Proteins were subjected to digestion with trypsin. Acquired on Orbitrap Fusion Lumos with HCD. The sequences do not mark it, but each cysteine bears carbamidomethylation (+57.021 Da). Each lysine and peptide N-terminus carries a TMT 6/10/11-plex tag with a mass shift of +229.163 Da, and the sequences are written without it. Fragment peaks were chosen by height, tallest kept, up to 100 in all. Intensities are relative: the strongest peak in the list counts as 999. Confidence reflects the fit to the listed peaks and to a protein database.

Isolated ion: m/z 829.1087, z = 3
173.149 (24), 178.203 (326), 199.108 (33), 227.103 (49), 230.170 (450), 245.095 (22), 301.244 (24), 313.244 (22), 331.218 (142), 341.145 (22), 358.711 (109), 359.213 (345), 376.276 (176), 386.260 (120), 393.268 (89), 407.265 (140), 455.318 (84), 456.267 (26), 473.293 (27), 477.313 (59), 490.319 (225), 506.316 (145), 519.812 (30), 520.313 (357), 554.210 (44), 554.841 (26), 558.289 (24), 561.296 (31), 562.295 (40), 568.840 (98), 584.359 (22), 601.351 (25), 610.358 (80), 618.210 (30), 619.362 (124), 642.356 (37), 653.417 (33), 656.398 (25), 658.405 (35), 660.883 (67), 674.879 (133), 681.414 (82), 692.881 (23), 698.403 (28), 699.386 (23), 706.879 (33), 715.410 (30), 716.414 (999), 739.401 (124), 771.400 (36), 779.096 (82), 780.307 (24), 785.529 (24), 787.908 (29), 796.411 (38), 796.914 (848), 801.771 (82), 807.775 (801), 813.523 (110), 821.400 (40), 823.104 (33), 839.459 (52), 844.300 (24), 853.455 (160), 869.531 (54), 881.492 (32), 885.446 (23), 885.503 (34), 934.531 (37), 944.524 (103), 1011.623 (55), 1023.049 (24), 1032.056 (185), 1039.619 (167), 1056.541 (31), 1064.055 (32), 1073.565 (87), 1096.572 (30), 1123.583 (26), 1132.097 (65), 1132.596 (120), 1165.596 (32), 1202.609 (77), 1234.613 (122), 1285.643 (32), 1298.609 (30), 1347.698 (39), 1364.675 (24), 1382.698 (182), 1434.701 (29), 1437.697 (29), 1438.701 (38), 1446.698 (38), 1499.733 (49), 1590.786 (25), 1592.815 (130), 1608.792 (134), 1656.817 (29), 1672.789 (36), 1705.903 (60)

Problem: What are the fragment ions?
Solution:
376.276	y1
490.319	y2
619.362	y3
716.414	y4
358.711	y4++
944.524	y6
1073.565	y7
1202.609	y8
1446.698	y10
1672.789	y12
1064.055	y14++
359.213	b1
456.267	b2
813.523	b3
407.265	b3++
1039.619	b5
520.313	b5++
568.840	b6++
642.356	b7++
706.879	b8++
771.400	b9++
1656.817	b10
473.293	y2-NH3
601.351	y3-H2O
698.403	y4-H2O
699.386	y4-NH3
1056.541	y7-NH3
1285.643	y9-CH4SO
1382.698	y10-CH4SO
1608.792	y12-CH4SO
1032.056	y14-CH4SO++
1592.815	b10-CH4SO
1705.903	b11-CH4SO
331.218	a1
785.529	a3
1011.623	a5
807.775	precursor-CH4SO+++
823.104	precursor-H2O+++
341.145	int(PEN)
584.359	int(KPE)
618.210	int(PM[Oxidation]EED)
681.414	int(PKPE)
230.170	intact tag

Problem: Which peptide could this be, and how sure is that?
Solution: EPKPEPM[Oxidation]EEDLPENK
Conf.: 99%

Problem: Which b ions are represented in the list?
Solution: b1, b2, b3, b5, b6, b7, b8, b9 and b10.

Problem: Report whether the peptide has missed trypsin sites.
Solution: Missed cleavages: none.